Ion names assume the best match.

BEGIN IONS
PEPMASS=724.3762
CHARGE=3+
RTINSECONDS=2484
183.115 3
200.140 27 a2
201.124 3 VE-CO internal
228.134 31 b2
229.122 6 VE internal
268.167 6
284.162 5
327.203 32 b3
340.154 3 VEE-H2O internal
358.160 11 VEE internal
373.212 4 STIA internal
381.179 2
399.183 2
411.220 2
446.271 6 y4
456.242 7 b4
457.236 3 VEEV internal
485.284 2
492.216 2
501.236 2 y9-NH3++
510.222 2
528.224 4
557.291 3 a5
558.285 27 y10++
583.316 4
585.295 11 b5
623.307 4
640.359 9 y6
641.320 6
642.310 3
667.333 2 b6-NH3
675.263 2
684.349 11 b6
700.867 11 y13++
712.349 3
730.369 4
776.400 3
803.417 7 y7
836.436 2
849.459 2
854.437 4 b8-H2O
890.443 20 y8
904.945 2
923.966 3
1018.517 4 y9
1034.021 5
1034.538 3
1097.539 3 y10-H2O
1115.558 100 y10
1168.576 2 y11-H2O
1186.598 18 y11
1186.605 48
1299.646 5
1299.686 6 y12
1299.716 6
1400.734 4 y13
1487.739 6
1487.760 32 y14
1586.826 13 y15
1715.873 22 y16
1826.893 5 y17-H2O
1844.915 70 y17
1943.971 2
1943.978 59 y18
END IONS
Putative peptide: NLVEEVSTIAPQSYGHGTLR
Certainty: 99%
PTMs: none
Chemical formula: C94H151N27O32
Theoretical neutral mass: 2170.1018 Da
Mass error: +2.3 ppm
Intensity explained: 80%
Bonds covered: 14 of 19
Protein's organism: Trypanosoma brucei
Precursor neutral mass: 2170.107 Da

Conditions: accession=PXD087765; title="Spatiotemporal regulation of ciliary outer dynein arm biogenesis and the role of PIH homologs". The analysed material came from Trypanosoma brucei. Recorded for this sample: genotype: PIH1D1 RNAi knockdown. The protease used was trypsin. Instrument of acquisition: TripleTOF 5600.